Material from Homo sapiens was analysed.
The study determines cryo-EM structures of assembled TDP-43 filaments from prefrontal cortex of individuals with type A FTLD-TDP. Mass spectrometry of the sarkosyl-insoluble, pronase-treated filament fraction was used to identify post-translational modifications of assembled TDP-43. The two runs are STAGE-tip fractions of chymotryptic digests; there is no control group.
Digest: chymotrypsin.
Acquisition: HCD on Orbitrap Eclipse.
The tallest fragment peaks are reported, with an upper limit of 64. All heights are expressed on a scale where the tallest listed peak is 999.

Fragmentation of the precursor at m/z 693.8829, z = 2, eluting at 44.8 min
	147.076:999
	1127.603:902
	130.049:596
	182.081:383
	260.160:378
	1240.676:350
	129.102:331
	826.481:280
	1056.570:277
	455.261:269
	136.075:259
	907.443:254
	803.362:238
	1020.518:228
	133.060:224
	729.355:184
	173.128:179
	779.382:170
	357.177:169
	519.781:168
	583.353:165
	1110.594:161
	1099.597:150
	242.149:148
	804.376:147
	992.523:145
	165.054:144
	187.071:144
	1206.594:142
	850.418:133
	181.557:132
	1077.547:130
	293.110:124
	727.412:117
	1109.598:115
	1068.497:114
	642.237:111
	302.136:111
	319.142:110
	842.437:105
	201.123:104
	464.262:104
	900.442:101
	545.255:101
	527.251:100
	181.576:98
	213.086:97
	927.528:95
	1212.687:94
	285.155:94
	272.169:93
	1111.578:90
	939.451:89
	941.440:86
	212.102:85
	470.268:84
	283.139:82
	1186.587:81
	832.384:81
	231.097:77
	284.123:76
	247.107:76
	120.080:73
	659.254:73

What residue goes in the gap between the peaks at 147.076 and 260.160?
Observed difference: 113.084. Matching residue: leucine or isoleucine (L/I). Residue mass: 113.084.

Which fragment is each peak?
m/z 130.049: y1-NH3
m/z 147.076: y1
m/z 173.128: internal-VT-CO
m/z 201.123: internal-VT
m/z 213.086: internal-TE-H2O
m/z 231.097: internal-TE
m/z 242.149: y2-H2O
m/z 260.160: y2
m/z 284.123: internal-TEA-H2O
m/z 302.136: internal-TEA
m/z 455.261: b9-H2O^2+
m/z 464.262: b9^2+
m/z 470.268: b4
m/z 519.781: b10-H2O^2+
m/z 583.353: b5
m/z 727.412: b7
m/z 826.481: b8
m/z 927.528: b9
m/z 1056.570: b10
m/z 1109.598: b11-H2O
m/z 1110.594: b11-NH3
m/z 1127.603: b11
m/z 1212.687: a12
m/z 1240.676: b12

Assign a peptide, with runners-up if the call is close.
KVNQIGSVTEAIQ - high, 99%

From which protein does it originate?
Gamma-enolase (ENO2, P09104), residues 343 to 355.

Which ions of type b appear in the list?
b4, b5, b7, b8, b9, b10, b11 and b12.